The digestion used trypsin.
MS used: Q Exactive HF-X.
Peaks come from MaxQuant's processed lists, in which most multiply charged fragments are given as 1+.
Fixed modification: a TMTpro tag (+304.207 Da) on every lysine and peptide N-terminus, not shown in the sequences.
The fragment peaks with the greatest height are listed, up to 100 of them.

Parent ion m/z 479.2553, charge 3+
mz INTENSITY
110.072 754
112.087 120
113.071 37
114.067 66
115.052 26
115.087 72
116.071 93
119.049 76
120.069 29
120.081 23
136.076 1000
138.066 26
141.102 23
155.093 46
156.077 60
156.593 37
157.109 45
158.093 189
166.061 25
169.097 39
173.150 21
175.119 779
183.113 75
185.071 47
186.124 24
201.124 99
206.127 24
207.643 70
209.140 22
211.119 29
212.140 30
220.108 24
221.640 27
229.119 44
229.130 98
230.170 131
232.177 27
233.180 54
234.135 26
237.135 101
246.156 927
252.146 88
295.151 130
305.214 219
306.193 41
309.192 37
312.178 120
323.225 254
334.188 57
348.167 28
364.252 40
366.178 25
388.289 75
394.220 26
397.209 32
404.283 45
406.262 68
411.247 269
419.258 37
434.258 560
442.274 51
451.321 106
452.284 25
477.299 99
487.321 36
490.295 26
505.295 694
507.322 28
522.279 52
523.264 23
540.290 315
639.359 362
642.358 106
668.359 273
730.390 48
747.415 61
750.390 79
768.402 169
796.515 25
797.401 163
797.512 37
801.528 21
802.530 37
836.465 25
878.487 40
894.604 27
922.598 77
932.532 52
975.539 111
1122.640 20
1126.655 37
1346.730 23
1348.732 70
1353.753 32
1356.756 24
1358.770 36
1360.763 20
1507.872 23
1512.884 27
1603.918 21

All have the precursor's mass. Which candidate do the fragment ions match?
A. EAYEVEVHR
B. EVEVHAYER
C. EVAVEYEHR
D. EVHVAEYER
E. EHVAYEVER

The answer is A.

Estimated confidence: near certain, 99%
Annotated peaks:
110.072: imm H
112.087: imm R-NH3
136.076: imm Y
156.593: y2++
157.109: y1-H2O
158.093: y1-NH3
175.119: y1
201.124: internal EV-CO
206.127: y3++
209.140: internal VH-CO
229.119: internal EV
237.135: internal VH
295.151: y2-NH3
305.214: cleaved tag
312.178: y2
348.167: internal EVH-H2O
366.178: internal EVH
394.220: y3-NH3
406.262: a1
411.247: y3
434.258: b1
477.299: a2
505.295: b2
522.279: y4-H2O
523.264: y4-NH3
540.290: y4
639.359: y5
668.359: b3
750.390: y6-H2O
768.402: y6
797.401: b4